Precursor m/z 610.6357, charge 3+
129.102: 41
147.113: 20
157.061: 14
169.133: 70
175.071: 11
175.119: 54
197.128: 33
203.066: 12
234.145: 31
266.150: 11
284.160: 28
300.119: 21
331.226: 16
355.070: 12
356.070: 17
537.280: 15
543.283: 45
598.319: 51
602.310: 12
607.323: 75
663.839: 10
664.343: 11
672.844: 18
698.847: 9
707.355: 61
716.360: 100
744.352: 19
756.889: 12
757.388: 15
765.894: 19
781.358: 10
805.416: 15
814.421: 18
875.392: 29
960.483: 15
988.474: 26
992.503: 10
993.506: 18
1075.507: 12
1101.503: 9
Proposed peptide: SDPVSMPGSSRPVSDRR
Probability: 0.99
Mods: none; Calculated monoisotopic mass: 1828.8850 Da; Mass error: +0.2 ppm; Cleavages seen: 7 of 16; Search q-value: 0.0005; Source protein: BCAS3 microtubule associated cell migration factor (BCAS3, Q9H6U6); Location: 797-813; Protein's organism: Homo sapiens; Residues the ladder does not order: S1-D2, P7-R11, P12-R16
Matched peaks: 169.133 internal PV-CO, 175.071 a2, 175.119 y1, 197.128 internal PV, 203.066 b2, 266.150 internal PVS-H2O, 284.160 internal PVS, 300.119 b3, 543.283 y15^3+, 598.319 y11-H2O^2+, 607.323 y11^2+, 663.839 y12-H2O^2+, 664.343 y12-H2O^2+ M+1, 672.844 y12^2+, 707.355 y13-H2O^2+, 716.360 y13^2+, 756.889 y14-H2O^2+, 757.388 y14-NH3^2+, 765.894 y14^2+, 805.416 y15-H2O^2+, 814.421 y15^2+, 1101.503 b11

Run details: Organisms in this study: Homo sapiens and Mus musculus. The digest was prepared with trypsin. Instrument of acquisition: Q Exactive.